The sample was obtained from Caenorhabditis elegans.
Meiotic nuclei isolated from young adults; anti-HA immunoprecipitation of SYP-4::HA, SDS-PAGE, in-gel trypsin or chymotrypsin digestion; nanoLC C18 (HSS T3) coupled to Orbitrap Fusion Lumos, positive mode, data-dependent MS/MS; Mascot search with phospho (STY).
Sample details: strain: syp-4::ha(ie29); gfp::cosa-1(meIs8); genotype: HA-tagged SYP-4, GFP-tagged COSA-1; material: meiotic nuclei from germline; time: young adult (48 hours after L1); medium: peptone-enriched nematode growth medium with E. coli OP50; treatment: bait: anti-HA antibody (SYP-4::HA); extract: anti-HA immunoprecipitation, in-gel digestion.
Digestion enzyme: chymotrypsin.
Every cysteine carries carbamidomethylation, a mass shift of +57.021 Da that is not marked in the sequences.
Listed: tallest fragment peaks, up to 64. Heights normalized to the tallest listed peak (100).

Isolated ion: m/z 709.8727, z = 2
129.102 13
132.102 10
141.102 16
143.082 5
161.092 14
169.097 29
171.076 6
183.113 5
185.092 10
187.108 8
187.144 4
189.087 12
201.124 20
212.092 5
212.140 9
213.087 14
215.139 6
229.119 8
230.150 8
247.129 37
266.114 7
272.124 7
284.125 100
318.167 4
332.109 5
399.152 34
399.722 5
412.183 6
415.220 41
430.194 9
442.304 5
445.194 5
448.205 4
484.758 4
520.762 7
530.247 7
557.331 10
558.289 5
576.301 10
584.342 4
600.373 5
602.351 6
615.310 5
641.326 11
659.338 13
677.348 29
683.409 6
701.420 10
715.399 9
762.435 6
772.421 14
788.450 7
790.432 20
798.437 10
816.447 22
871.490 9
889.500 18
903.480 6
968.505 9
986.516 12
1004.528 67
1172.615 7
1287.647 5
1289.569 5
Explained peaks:
* 132.102 = y1
* 141.102 = internal PA-CO
* 161.092 = a2
* 169.097 = internal PA
* 171.076 = b2-H2O
* 185.092 = internal DP-CO
* 187.144 = internal TI-CO
* 189.087 = b2
* 212.140 = internal TK-H2O
* 213.087 = internal DP
* 215.139 = internal TI
* 229.119 = y2-H2O
* 230.150 = internal TK
* 247.129 = y2
* 272.124 = b3-H2O
* 284.125 = internal DPA
* 318.167 = y3
* 399.152 = internal DPAD
* 415.220 = y4
* 430.194 = b5-H2O
* 442.304 = internal KTIV
* 448.205 = b5
* 530.247 = y5
* 558.289 = b6-H2O
* 576.301 = b6
* 677.348 = b7
* 762.435 = a8
* 772.421 = b8-H2O
* 790.432 = b8
* 871.490 = b9-H2O
* 889.500 = b9
* 986.516 = b10-H2O
* 1004.528 = b10
* 1172.615 = b12
* 1287.647 = b13
Peptide: TSTGTKTIVDPADL
Match confidence: 0.98
Modified residues: none
Precursor mass error: +0.6 ppm
Bond coverage: 10 of 13
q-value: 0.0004
Order taken from the database: T1-S2, T3-T5